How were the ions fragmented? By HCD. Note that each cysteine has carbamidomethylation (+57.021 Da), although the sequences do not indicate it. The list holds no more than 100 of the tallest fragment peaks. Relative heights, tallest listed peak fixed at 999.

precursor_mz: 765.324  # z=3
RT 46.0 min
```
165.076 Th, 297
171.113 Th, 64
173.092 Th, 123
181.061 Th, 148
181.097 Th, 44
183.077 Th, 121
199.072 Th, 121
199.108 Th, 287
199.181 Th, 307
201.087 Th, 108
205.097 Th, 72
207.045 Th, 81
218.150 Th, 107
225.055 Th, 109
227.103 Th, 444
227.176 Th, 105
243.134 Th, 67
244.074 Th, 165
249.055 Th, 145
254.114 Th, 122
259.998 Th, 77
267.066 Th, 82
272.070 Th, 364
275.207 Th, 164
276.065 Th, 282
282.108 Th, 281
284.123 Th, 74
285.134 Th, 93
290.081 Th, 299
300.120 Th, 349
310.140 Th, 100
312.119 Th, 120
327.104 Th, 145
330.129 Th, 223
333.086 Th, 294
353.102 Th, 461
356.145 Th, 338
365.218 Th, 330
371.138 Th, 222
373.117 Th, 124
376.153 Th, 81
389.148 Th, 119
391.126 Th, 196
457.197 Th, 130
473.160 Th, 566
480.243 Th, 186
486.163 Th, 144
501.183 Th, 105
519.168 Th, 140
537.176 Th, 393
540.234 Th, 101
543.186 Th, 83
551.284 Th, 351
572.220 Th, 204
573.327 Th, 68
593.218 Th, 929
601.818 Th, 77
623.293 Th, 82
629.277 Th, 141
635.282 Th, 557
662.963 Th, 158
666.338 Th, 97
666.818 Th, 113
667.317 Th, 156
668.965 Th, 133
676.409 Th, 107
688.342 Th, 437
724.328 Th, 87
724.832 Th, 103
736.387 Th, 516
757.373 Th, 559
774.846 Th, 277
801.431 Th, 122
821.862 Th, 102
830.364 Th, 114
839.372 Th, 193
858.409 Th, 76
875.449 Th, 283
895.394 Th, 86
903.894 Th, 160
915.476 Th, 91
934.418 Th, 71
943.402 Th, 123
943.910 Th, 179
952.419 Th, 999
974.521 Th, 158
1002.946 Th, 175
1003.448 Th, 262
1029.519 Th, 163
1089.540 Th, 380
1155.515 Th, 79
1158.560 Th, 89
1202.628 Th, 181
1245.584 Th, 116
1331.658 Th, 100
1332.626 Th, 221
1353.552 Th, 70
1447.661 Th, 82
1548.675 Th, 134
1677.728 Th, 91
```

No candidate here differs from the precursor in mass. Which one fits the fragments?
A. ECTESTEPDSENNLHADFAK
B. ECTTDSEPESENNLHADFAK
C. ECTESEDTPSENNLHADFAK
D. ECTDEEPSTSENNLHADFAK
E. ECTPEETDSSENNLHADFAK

E
b and y ions matched: 15 for A, 15 for B, 15 for C, 15 for D and 24 for E.

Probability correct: 0.99
Marked peaks: 218.150 (y2), 272.070 (b2-H2O), 290.081 (b2), 356.145 (internal-PEE), 365.218 (y3), 373.117 (b3-H2O), 391.126 (b3), 457.197 (internal-TPEE), 480.243 (y4), 551.284 (y5), 572.220 (internal-PEETD), 623.293 (y11^2), 635.282 (y17^3), 666.818 (y12^2), 667.317 (y12^2 M+1), 668.965 (y18^3), 688.342 (y6), 724.328 (y13^2), 724.832 (y13^2 M+1), 774.846 (y14^2), 801.431 (y7), 830.364 (y15-H2O^2), 839.372 (y15^2), 895.394 (y16-NH3^2), 903.894 (y16^2), 915.476 (y8), 943.402 (y17-H2O^2), 943.910 (y17-NH3^2), 952.419 (y17^2), 1002.946 (y18^2), 1003.448 (y18^2 M+1), 1029.519 (y9), 1158.560 (y10), 1245.584 (y11), 1332.626 (y12), 1447.661 (y13), 1548.675 (y14), 1677.728 (y15)